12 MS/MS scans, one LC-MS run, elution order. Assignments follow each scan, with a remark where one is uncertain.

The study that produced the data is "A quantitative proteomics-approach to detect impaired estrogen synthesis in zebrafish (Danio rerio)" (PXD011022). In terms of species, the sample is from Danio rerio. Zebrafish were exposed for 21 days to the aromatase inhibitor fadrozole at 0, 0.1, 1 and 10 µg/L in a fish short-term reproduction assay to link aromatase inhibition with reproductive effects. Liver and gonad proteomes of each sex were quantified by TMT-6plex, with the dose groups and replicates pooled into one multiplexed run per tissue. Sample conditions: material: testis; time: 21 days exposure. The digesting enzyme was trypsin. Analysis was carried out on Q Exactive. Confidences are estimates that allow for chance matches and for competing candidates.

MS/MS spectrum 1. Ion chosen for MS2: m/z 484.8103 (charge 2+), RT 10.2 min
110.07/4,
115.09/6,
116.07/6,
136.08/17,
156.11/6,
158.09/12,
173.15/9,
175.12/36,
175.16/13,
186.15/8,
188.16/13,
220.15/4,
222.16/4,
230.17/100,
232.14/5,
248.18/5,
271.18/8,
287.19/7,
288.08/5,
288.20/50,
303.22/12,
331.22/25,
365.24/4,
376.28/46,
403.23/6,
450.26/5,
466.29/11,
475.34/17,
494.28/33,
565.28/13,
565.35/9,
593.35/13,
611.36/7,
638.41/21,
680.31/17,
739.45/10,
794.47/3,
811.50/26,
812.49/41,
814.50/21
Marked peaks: -
Ranked matches: unidentified

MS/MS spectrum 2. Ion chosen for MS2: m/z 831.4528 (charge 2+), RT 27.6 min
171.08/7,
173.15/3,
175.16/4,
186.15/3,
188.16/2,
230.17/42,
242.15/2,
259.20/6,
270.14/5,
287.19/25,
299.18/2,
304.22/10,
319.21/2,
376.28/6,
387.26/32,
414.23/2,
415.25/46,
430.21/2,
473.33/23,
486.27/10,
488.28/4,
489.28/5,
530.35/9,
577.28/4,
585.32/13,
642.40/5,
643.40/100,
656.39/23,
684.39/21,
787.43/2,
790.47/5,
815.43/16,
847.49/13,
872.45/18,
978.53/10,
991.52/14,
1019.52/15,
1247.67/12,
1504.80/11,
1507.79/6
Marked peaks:
230.17,cleaved tag
376.28,y1
473.33,y2
643.40,b4
656.39,y4-NH3
815.43,y5-H2O
872.45,y6-H2O
1019.52,y7
Ranked matches:
1) (tmt)-VSRAEGC(cam)EAPK(tmt) | very likely, 90%

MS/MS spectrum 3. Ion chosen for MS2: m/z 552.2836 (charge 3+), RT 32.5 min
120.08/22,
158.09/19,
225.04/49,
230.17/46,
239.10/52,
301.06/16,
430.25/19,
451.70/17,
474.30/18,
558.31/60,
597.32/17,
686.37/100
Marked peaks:
120.08,immonium F
158.09,y1-NH3
230.17,cleaved tag
430.25,b2
558.31,b4
597.32,y4
686.37,b6
Ranked matches:
1) (tmt)-AEAGAGAATEFQFR | very likely, 90%

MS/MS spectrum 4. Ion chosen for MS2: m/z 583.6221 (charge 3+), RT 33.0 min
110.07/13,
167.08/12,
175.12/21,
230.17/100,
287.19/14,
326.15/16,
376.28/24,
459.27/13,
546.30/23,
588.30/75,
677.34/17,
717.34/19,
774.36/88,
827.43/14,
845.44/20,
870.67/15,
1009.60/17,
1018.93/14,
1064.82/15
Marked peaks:
175.12,y1
230.17,cleaved tag
287.19,b1
459.27,y4
546.30,y5
588.30,b3
677.34,y6
717.34,b4
774.36,b5
Ranked matches:
1) (tmt)-GWDEGVAQMSVGQR | near certain, 99%

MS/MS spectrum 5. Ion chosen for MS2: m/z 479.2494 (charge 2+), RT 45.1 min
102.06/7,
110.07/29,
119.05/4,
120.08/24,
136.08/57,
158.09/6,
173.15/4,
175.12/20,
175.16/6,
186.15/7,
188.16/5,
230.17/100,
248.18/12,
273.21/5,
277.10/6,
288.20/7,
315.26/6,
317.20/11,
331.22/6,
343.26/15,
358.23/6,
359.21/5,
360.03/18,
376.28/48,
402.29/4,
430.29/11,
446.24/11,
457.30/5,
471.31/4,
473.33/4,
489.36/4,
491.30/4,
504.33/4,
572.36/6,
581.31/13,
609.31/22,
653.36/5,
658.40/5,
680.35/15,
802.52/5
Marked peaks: -
Ranked matches: unidentified

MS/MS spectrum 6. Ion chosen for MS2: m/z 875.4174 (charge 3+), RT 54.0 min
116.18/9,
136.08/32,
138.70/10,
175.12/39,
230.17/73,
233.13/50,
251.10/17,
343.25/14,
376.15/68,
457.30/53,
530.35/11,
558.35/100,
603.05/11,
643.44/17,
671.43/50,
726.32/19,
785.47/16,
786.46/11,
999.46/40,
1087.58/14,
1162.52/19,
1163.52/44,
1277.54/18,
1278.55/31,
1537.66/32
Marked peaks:
136.08,immonium Y
175.12,y1
230.17,cleaved tag
251.10,YS internal
343.25,b1
457.30,b2
530.35,a3
558.35,b3
643.44,a4
671.43,b4
726.32,y5
785.47,b5
999.46,y8
1162.52,y9
1277.54,y10
Ranked matches:
1) (tmt)-INTLNQGTP(ox)YDYSSVMQYER | near certain, 99%

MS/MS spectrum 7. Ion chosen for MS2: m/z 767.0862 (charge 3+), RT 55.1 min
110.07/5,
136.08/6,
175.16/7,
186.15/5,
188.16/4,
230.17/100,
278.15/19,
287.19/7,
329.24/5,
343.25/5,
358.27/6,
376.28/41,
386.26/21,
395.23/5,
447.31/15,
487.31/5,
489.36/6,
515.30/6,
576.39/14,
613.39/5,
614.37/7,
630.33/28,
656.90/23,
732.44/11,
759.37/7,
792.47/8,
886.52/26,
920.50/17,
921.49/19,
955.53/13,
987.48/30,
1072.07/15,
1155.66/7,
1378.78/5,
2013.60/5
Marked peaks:
136.08,immonium Y
230.17,cleaved tag
287.19,b1
358.27,a2
376.28,y1
386.26,b2
487.31,a3
489.36,y2
515.30,b3
576.39,y3
630.33,b4
656.90,y7(2+)
759.37,b5
792.47,y5
955.53,y6
987.48,b7
Ranked matches:
1) (tmt)-GVEDELDK(tmt)YSESLK(tmt) | near certain, 99%

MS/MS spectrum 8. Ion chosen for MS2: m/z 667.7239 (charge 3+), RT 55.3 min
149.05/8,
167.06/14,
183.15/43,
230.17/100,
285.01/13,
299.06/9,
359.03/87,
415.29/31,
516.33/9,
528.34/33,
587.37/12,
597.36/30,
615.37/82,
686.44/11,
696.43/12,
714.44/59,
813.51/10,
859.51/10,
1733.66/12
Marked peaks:
230.17,cleaved tag
415.29,GK(tmt) internal
528.34,b4
587.37,a5
597.36,b5-H2O
615.37,b5
686.44,a6
696.43,b6-H2O
714.44,b6
813.51,b7
859.51,y6
Ranked matches:
1) (tmt)-LGGASVVSLEGK(tmt)PLTD | very likely, 90%

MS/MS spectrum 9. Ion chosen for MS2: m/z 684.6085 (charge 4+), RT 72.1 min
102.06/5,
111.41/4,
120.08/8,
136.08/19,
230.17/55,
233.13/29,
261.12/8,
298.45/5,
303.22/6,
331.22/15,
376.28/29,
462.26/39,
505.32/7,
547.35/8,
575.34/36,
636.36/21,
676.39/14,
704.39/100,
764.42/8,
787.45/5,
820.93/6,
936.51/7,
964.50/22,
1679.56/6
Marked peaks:
102.06,immonium E
136.08,immonium Y
230.17,cleaved tag
233.13,PY-CO internal
261.12,PY internal
303.22,a1
331.22,b1
376.28,y1
462.26,b2
505.32,y2
547.35,a3
575.34,b3
636.36,YK(tmt)D internal
676.39,a4
704.39,b4
764.42,YK(tmt)DQ internal
936.51,a6
964.50,b6
Ranked matches:
1) (tmt)-TMLEPYVQEYK(tmt)DQM(ox)EK(tmt) | very likely, 85%

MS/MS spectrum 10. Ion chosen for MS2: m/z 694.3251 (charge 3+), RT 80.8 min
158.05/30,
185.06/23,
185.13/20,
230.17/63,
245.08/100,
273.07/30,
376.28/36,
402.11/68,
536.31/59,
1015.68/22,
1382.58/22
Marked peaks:
158.05,b1
185.13,IA internal
230.17,cleaved tag
245.08,a2
273.07,b2
376.28,y1
402.11,b3
536.31,y2
Ranked matches:
1) (ac)-DDEIAALVVDNGSGM(ox)C(cam)K(tmt) | very likely, 90%

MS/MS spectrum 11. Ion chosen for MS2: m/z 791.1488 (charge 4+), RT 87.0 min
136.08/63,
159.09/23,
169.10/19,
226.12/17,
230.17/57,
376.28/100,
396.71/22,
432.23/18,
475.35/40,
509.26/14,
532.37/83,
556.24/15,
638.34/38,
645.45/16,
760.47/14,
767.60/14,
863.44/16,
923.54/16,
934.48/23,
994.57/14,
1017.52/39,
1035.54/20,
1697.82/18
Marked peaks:
136.08,immonium Y
159.09,immonium W
169.10,PA internal
226.12,PGA internal
230.17,cleaved tag
376.28,y1
475.35,y2
532.37,y3
638.34,b4
645.45,y4
760.47,y5
863.44,b7
923.54,y6
934.48,b8
994.57,y7
1017.52,b9-H2O
1035.54,b9
Ranked matches:
1) (tmt)-YTSGPGAATIYPAAGGSDDWAYDLGVK(tmt) | very likely, 90%

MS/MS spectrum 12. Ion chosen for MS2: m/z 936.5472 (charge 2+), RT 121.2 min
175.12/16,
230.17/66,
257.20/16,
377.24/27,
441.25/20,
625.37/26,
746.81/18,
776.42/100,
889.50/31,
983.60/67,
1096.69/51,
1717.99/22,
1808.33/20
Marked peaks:
175.12,y1
230.17,cleaved tag
377.24,b1
441.25,PPVF internal
625.37,PPVFAI internal
776.42,b5
889.50,b6
983.60,y9
1096.69,y10
Ranked matches:
1) (tmt)-FLGNDIPPVFAIIAR | toss-up, 45%
2) (tmt)-FLGNDLPPVFAIIAR | toss-up, 45%
These differ only by I and L, which have the same mass.